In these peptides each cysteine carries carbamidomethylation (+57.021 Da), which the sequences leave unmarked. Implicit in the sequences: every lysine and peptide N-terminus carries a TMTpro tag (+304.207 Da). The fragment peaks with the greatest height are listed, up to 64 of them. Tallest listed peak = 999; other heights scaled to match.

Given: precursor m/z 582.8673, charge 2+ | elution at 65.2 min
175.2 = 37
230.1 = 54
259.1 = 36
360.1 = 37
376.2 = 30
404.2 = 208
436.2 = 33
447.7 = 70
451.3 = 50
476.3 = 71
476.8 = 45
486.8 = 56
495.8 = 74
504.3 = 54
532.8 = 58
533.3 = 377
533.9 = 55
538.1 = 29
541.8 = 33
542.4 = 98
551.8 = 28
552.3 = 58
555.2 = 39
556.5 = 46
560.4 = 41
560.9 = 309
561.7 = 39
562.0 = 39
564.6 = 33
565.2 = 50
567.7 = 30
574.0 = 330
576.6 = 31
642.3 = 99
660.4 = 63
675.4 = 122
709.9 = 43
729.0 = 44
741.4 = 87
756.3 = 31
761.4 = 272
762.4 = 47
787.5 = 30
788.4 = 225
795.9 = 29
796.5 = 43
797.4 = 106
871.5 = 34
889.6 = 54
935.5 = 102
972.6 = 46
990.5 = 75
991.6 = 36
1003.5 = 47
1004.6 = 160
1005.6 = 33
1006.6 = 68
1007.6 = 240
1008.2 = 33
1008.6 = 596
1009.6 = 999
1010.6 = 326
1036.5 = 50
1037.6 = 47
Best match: VTGLITTR (confidence 0.99)
Modified residues: only the fixed ones | Chemical formula: C45[13C]7H94N12[15N]2O15 | Calculated monoisotopic mass: 1163.7199 Da | Intensity explained: 26% | Bonds covered: 6 of 7 | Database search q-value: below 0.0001 | Source protein: exo-alpha-sialidase (KY5_6912c, A0A291QJD6) | Protein's organism: Streptomyces formicae | Precursor neutral mass: 1163.720 Da | Residues the ladder does not order: G3-L4
Fragment matches: 175.2 is y1, 660.4 is y6, 761.4 is y7, 404.2 is b1, 675.4 is b4, 788.4 is b5, 889.6 is b6, 990.5 is b7, 259.1 is y2-NH3, 360.1 is y3-NH3, 642.3 is y6-H2O, 871.5 is b6-H2O, 972.6 is b7-H2O, 376.2 is a1, 574.0 is precursor-H2O^2+, 762.4 is y7 M+1, 991.6 is b7 M+1

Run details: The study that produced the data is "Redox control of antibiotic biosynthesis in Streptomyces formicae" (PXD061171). The specimen is from Streptomyces formicae. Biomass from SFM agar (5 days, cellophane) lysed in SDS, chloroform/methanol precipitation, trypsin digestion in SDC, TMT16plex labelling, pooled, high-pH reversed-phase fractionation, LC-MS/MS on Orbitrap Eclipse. Experimental condition: material: whole-cell biomass; medium: SFM agar; time: 5 days growth. The digesting enzyme was trypsin. Data were collected with CID fragmentation on Orbitrap Eclipse. Low-resolution MS/MS; allow 0.5 m/z on fragment masses.